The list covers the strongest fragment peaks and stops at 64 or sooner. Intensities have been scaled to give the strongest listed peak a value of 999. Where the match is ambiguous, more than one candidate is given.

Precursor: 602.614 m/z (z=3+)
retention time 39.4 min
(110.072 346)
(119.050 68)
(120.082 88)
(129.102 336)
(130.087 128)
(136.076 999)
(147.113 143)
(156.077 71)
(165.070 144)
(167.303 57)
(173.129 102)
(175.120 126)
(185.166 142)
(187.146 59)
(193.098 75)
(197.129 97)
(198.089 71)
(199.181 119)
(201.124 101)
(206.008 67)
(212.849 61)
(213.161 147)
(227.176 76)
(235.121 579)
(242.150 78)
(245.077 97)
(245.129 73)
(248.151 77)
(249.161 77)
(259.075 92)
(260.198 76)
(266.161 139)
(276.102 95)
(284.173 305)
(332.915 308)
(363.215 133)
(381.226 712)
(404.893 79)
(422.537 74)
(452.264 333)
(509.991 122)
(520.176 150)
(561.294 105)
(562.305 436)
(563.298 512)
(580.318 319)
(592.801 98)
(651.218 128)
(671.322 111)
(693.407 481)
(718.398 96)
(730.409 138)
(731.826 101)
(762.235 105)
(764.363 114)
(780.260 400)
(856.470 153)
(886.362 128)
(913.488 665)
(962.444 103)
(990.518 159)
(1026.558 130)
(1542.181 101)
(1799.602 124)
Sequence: M[Oxidation]QDEMEIGYIQAPHK (99%)
Molecular formula: C77H120N20O26S2
Explained intensity: 63%
Protein match: Protein-arginine deiminase type-4 (PADI4, Q9UM07)
Residues: 348-362
Species: Homo sapiens
Neutral mass: 1804.820 Da
Assignments: y(1) = 147.113 | y(2) = 284.173 | y(3) = 381.226 | y(4) = 452.264 | y(5) = 580.318 | y(6) = 693.407 | y(7) = 856.470 | y(8) = 913.488 | b(2) = 276.102 | b(4) = 520.176 | b(5) = 651.218 | b(6) = 780.260 | y(1)-H2O = 129.102 | y(1)-NH3 = 130.087 | y(2)-H2O = 266.161 | y(3)-H2O = 363.215 | y(5)-NH3 = 563.298 | b(2)-NH3 = 259.075 | b(6)-H2O = 762.235 | b(8)-CH4SO = 886.362 | internal PH = 235.121 | internal IQ = 242.150 | internal DE = 245.077 | imm H = 110.072 | imm Y = 136.076

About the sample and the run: The sample analysed here came from Homo sapiens. Precursor fragmentation: HCD.